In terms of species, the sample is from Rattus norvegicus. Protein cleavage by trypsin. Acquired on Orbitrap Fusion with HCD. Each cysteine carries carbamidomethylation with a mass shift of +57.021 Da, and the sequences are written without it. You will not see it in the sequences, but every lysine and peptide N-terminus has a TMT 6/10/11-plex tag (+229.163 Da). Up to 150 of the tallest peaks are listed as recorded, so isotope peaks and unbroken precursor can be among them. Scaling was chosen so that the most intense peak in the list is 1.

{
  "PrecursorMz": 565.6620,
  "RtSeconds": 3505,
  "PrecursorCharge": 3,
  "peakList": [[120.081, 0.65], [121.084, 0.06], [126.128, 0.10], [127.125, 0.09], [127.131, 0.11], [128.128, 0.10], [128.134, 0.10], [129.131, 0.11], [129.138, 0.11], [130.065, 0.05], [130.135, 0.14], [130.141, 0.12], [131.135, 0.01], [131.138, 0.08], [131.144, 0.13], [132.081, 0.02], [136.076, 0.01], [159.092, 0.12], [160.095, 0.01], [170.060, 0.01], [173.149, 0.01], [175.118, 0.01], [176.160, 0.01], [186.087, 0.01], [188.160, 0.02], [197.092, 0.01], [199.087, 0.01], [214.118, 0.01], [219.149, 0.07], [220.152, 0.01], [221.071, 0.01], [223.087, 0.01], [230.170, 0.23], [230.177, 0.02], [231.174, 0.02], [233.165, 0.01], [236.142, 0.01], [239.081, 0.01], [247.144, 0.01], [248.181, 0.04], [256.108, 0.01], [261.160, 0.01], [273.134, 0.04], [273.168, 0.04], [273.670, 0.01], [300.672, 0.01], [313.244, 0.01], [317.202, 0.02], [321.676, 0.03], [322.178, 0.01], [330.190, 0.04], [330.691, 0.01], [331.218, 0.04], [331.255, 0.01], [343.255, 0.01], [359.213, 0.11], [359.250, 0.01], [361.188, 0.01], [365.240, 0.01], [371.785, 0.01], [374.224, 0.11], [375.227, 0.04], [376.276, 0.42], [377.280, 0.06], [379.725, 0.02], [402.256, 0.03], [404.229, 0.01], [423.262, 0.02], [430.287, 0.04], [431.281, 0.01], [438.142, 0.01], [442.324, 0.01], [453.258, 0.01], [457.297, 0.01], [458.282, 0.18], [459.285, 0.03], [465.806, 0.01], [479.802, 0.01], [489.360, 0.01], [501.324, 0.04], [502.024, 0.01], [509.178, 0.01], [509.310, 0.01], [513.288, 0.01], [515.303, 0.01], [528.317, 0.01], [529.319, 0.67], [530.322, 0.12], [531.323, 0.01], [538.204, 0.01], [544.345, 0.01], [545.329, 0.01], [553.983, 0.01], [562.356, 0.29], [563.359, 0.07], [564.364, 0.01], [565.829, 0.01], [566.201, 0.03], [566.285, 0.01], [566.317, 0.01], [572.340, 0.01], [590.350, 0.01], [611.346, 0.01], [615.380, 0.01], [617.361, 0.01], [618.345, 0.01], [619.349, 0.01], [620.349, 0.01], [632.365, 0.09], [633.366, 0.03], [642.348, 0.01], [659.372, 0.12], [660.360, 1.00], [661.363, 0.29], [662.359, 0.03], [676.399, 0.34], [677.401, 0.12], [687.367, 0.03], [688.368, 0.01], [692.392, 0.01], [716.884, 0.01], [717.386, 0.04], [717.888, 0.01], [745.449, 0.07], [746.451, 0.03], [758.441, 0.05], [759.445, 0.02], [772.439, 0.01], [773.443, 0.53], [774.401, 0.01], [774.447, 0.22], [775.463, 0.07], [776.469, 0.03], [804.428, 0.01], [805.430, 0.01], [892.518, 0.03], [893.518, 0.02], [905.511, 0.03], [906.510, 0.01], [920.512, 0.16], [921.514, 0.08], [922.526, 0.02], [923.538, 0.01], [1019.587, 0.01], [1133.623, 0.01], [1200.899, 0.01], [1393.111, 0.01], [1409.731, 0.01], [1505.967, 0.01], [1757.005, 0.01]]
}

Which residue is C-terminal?
Lysine [K].

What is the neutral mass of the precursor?
Using (m/z − 1.00728) × 3, the mass is 1693.964 Da.

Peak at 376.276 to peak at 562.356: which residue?
With a residue mass of 186.079, tryptophan (W) matches the gap of 186.080.

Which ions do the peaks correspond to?
* 376.276 = y1 +K
* 562.356 = y2 +W
* 676.399 = y3 +N
* 775.463 = y4 +V
* 619.349 = y8^2
* 359.213 = b1 +E
* 458.282 = b2 +V
* 529.319 = b3 +A
* 660.360 = b4 +M
* 773.443 = b5 +I
* 920.512 = b6 +F
* 1019.587 = b7 +V
* 1133.623 = b8 +N
* 359.250 = y1-17
* 544.345 = y2-18
* 545.329 = y2-17
* 273.168 = y2-17^2
* 659.372 = y3-17
* 330.190 = y3-17^2
* 758.441 = y4-17
* 379.725 = y4-17^2
* 905.511 = y5-17
* 453.258 = y5-17^2
* 642.348 = b4-18
* 331.218 = a1
* 430.287 = a2
* 501.324 = a3
* 632.365 = a4
* 745.449 = a5
* 892.518 = a6
* 214.118 = int. VN
* 219.149 = int. FV-28
* 233.165 = int. IF-28
* 247.144 = int. FV
* 261.160 = int. IF
* 361.188 = int. FVN
* 120.081 = F immonium
* 159.092 = W immonium
* 230.170 = tag ion
* 126.128 = reporter
* 127.125 = reporter
* 127.131 = reporter
* 128.128 = reporter
* 128.134 = reporter
* 129.131 = reporter
* 129.138 = reporter
* 130.135 = reporter
* 130.141 = reporter
* 131.135 = reporter
* 131.138 = reporter
* 131.144 = reporter
* 121.084 = F immonium iso1
* 160.095 = W immonium iso1
* 220.152 = int. FV-28 iso1
* 231.174 = tag ion iso1
* 273.670 = y2-17^2 iso1
* 330.691 = y3-17^2 iso1
* 377.280 = y1 iso1
* 459.285 = b2 iso1
* 530.322 = b3 iso1
* 531.323 = b3 iso2
* 563.359 = y2 iso1
* 564.364 = y2 iso2
* 633.366 = a4 iso1
* 661.363 = b4 iso1
* 677.401 = y3 iso1
* 746.451 = a5 iso1
* 759.445 = y4-17 iso1
* 774.447 = b5 iso1
* 776.469 = y4 iso1
* 893.518 = a6 iso1
* 906.510 = y5-17 iso1
* 921.514 = b6 iso1

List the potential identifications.
EVAMIFVNWK
Estimated probability: 99%

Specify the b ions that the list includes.
b1, b2, b3, b4, b5, b6, b7 and b8.

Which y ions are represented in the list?
y1, y2, y3, y4 and y8.

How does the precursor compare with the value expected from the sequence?
Calculated m/z 565.6617 implies an error of +0.6 ppm.

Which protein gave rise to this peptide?
Intersectin-1 (Itsn1, Q9WVE9), residues 1269 to 1278.